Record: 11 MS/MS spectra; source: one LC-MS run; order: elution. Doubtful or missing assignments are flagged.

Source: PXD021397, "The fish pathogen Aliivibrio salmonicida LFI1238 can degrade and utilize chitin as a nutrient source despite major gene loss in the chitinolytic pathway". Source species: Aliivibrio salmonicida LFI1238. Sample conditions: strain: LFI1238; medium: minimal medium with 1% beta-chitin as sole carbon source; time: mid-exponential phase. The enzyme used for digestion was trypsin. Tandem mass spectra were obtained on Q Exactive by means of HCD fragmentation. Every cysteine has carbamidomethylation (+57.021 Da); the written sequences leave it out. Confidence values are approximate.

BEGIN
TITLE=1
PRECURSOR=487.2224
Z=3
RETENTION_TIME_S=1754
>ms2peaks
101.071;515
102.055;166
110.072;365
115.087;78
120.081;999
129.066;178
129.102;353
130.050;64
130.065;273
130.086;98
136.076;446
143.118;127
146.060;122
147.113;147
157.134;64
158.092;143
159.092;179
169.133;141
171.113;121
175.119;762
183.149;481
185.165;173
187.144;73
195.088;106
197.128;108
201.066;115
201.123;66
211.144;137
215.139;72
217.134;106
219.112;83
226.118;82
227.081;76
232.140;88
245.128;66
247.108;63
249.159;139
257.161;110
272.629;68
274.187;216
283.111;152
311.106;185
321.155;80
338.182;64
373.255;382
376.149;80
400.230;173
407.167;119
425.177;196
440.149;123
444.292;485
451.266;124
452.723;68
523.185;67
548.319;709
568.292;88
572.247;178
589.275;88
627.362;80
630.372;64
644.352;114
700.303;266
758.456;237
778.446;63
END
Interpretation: none found
Seems to contain ions of: HGETFQPIPLYR, charge 3, m/z 486.59; its peaks: y1 175.12, b2 195.09, y2 338.18, b4 425.18, y3 451.27, y4 548.32, b5 572.25, b6 700.30, y6 758.46

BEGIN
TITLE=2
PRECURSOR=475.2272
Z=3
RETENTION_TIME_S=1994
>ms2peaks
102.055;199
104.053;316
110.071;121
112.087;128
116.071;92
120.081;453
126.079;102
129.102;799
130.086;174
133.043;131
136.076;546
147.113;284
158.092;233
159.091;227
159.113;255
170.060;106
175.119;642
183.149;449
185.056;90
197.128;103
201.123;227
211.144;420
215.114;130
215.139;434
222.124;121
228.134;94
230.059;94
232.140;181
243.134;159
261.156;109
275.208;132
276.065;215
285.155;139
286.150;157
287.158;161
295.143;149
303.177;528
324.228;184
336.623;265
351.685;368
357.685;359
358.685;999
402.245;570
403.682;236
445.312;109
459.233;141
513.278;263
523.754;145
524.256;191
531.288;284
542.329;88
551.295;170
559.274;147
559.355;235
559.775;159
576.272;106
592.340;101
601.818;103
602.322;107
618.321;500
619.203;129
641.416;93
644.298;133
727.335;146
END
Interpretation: no peptide assigned

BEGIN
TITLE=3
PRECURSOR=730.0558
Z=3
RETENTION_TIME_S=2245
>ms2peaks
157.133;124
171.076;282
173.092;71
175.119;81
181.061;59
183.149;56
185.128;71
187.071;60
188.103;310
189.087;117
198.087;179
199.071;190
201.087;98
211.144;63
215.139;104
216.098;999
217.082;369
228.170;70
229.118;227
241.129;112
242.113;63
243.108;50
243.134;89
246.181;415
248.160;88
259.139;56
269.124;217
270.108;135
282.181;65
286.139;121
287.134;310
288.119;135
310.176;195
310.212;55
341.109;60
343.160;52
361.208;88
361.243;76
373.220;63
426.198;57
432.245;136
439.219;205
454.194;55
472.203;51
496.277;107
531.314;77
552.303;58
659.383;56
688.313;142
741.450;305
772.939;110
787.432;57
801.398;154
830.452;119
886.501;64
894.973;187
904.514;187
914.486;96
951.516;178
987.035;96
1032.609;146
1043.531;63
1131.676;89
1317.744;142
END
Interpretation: unassigned

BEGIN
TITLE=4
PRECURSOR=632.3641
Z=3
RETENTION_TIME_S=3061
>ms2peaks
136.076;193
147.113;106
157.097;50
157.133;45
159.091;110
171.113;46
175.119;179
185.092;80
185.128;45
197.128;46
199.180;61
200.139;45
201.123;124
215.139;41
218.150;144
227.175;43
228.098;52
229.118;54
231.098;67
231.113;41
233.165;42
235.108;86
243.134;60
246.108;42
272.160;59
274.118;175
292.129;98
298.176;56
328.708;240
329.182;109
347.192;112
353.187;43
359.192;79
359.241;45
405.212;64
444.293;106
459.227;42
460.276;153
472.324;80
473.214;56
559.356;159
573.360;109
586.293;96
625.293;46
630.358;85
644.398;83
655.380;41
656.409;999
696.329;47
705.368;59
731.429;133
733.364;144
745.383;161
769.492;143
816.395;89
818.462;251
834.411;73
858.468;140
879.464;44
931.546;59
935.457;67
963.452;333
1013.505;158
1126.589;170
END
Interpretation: unknown
Seems to contain ions of: SNRDLFTELSSAIIEAK, charge 3, m/z 632.00; its peaks: y1 147.11, y2 218.15, y3 347.19, y4 460.28, y5 573.36, b5 586.29, y6 644.40, y7 731.43, b6 733.36, y8 818.46, b7 834.41, y9 931.55, b8 963.45

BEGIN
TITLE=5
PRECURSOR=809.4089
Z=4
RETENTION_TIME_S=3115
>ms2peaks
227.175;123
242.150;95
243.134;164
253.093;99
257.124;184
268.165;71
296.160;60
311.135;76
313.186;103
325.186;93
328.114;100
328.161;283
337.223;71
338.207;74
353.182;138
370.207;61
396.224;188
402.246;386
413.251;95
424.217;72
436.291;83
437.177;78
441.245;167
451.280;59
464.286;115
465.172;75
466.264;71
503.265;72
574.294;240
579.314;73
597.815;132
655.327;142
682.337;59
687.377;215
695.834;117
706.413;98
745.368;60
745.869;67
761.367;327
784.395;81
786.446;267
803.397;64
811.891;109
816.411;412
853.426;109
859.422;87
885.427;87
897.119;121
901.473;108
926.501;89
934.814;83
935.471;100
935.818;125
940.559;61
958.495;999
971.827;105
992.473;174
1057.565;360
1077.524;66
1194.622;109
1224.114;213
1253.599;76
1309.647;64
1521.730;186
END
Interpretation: DHVM[+15.9949]VARIRADISHPM[+15.9949]GLNMWVVADNVR (10%); or DHVM[+15.9949]VARIRADISHPMGLNM[+15.9949]WVVADNVR (10%); or DHVMVARIRADISHPM[+15.9949]GLNM[+15.9949]WVVADNVR (10%)
The site of the modification is ambiguous.
Annotation under the best match:
503.27	y4
574.29	y5
958.50	y8
253.09	b2
1521.73	b27-H2O^2

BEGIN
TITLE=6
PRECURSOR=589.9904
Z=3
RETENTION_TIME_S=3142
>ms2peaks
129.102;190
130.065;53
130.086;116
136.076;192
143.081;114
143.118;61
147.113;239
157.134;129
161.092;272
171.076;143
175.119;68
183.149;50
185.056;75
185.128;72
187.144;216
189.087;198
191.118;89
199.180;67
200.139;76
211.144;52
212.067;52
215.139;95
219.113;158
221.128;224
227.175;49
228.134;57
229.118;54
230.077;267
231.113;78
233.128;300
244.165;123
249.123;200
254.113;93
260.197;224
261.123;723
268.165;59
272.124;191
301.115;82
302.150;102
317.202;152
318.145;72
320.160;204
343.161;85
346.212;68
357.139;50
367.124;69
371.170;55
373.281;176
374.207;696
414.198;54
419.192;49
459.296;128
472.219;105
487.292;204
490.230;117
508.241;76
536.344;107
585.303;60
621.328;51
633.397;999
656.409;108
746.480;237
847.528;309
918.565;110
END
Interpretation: no reliable match

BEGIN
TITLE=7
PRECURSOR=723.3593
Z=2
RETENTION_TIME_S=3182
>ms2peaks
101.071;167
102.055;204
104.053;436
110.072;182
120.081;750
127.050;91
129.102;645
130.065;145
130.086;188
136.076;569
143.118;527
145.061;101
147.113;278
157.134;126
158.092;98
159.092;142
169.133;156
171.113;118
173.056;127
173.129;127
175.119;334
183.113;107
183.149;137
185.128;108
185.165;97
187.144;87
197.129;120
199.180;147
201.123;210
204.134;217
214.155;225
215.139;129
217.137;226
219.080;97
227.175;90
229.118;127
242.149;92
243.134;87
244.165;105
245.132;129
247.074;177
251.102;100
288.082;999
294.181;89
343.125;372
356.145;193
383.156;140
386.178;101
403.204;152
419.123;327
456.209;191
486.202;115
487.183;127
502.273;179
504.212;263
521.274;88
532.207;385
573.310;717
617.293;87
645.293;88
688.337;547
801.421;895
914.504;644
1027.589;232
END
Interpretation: unknown

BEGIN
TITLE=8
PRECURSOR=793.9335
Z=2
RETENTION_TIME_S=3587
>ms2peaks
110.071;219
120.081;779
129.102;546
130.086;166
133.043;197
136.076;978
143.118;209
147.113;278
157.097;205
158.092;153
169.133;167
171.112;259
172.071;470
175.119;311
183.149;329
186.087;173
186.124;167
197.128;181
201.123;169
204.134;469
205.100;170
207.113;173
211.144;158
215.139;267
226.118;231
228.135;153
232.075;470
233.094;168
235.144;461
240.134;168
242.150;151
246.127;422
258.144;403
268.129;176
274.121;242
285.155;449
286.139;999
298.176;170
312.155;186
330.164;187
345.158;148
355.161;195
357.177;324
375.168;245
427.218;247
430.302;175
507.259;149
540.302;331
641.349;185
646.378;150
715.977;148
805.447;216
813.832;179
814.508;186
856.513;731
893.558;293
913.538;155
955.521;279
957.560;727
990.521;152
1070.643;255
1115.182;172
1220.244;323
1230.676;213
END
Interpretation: unassigned

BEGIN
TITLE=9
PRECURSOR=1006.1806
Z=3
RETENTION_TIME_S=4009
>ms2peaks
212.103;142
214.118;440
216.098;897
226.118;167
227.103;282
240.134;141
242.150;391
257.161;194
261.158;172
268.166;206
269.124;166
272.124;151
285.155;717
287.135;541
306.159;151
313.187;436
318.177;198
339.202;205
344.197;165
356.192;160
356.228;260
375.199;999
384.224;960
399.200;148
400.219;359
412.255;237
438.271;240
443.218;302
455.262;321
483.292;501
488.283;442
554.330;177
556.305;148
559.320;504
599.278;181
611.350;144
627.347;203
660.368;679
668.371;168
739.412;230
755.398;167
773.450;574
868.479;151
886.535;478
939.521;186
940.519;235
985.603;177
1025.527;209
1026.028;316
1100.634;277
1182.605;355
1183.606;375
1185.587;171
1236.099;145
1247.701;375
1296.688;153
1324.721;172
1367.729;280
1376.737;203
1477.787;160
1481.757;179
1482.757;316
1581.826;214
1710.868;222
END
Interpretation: unidentified

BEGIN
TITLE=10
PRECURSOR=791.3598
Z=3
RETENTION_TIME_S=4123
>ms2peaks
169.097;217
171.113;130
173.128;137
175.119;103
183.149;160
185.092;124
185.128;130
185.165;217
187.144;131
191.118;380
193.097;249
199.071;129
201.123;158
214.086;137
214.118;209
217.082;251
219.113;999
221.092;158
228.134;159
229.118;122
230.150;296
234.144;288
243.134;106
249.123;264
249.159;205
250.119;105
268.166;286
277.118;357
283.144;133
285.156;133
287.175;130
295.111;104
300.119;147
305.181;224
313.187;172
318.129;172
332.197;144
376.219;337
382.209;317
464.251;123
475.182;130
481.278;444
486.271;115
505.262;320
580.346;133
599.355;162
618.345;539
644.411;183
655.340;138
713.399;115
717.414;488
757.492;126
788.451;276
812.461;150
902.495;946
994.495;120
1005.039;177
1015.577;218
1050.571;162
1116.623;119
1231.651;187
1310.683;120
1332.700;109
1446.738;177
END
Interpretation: unassigned

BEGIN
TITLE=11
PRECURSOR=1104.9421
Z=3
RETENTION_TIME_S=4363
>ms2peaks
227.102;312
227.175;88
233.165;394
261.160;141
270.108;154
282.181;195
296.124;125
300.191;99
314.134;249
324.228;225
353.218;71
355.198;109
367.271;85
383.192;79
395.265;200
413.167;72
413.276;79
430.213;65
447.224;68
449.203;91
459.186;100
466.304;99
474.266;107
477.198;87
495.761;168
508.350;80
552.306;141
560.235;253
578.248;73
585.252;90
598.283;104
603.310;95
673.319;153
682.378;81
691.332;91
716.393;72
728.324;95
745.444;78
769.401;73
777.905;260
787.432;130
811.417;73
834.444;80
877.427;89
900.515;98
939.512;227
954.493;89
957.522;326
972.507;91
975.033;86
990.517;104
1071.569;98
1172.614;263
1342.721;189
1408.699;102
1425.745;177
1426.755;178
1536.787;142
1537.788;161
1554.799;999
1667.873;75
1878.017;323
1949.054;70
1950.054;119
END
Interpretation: no confident match